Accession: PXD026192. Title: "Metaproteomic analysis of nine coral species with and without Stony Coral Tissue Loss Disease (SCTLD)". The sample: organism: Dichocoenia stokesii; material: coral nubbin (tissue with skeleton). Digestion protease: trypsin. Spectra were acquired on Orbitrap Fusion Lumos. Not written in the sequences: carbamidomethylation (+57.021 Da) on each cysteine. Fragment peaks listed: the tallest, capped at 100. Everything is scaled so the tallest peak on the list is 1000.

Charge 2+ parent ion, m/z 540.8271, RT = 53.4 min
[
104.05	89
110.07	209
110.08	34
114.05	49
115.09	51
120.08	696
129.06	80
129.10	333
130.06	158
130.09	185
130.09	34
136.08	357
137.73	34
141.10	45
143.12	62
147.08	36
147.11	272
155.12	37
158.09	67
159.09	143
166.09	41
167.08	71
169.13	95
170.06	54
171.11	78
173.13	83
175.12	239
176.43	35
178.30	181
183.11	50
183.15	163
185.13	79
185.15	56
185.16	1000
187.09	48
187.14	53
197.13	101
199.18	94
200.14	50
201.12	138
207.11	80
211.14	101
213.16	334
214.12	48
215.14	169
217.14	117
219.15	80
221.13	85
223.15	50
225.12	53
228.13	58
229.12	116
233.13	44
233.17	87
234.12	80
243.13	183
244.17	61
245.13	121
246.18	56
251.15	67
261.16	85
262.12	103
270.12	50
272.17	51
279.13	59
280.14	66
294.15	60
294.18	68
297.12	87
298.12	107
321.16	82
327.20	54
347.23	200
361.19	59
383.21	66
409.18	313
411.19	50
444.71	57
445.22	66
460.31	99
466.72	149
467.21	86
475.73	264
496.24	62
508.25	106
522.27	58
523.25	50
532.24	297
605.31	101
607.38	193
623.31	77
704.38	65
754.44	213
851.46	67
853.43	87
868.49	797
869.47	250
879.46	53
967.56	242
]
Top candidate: IVNFFLTVK - 0.99
Elemental formula: C54H85N11O12 | Mass error: +1.6 ppm | Share of listed intensity explained: 38% | Bonds covered: 8 of 8 | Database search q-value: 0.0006 | Order not shown by the fragments: none
Ion assignments: 147.11 y1, 246.18 y2, 347.23 y3, 460.31 y4, 607.38 y5, 754.44 y6, 868.49 y7, 967.56 y8, 213.16 b2, 327.20 b3, 129.10 y1-H2O, 130.09 y1-NH3, 851.46 y7-NH3, 185.16 a2, 361.19 int(VNF), 522.27 int(NFFL), 120.08 imm(F)